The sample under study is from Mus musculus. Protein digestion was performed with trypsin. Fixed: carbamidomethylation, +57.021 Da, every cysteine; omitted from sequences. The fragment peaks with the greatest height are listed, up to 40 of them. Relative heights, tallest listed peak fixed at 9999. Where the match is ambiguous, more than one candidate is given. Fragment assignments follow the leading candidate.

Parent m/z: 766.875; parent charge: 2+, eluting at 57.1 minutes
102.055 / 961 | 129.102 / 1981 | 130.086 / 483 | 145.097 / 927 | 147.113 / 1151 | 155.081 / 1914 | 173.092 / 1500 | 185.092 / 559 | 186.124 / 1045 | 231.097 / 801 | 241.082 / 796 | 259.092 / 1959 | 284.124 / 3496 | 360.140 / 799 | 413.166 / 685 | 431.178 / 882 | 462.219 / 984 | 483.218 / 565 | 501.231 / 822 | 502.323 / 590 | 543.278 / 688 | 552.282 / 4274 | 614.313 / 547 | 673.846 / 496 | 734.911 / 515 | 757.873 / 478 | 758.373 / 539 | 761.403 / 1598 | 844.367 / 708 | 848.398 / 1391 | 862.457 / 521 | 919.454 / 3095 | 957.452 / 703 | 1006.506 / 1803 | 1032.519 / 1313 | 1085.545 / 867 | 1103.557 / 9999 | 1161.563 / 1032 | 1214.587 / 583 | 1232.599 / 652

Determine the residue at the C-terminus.
Lysine, symbol K.

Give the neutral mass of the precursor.
Applying (m/z − 1.00728) × 2 yields 1531.735 Da.

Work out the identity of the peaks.
147.113 = y1 +K; 462.219 = y4 +GEE; 848.398 = y8; 1032.519 = y10 +LA; 1161.563 = y11 +E; 673.846 = y13²⁺ +GK; 501.231 = b5; 614.313 = b6 +L; 129.102 = y1-H2O; 130.086 = y1-NH3; 483.218 = b5-H2O; 757.873 = prec-H2O²⁺; 102.055 = immonium E; 758.373 = prec-H2O²⁺ 13C

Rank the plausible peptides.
{"ADGKELAGTLDGEEK": 0.99}

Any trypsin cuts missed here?
1; cleavage was missed after K4.

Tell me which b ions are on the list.
b5 and b6.